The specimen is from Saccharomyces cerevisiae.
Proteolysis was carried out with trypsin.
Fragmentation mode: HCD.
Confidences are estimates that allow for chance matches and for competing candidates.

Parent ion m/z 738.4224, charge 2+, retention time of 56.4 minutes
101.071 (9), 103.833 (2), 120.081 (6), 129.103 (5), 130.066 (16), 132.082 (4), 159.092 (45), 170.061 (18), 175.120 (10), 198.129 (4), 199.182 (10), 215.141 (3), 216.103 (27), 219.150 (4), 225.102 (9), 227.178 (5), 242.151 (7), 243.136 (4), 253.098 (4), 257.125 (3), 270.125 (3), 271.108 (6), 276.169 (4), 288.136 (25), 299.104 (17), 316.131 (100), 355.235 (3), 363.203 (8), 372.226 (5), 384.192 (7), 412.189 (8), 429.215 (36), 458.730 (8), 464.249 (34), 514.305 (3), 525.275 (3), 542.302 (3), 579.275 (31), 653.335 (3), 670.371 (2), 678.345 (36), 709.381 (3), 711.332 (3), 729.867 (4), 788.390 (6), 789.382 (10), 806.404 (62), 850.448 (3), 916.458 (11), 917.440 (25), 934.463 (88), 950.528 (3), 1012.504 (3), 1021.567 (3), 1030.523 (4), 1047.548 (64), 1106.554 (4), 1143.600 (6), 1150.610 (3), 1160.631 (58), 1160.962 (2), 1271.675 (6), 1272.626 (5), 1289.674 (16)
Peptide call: LDLLAQLGGHSVPR - high, 90%
Modifications: none
Formula: C65H110N20O19
Calculated monoisotopic mass: 1474.8256 Da
Precursor mass error: +3.1 ppm
From protein: Fumarate reductase 2 (OSM1, P21375)
Position in protein: 140-153
Taxon: Saccharomyces cerevisiae
Order not fixed by the main ion series: L1-L4, Q6-L7, G8-P13
Matched peaks: 101.071 (Imm-Q) | 175.120 (y1) | 709.381 (y7) | 950.528 (y9) | 1021.567 (y10)
Likely interfering peptide: WELLQQVDTSTR (2+, m/z 738.38): 276.169 (y2) | 316.131 (b2) | 429.215 (b3) | 464.249 (y4) | 542.302 (b4) | 579.275 (y5) | 678.345 (y6) | 806.404 (y7) | 934.463 (y8) | 1012.504 (b8) | 1047.548 (y9) | 1160.631 (y10) | 1289.674 (y11)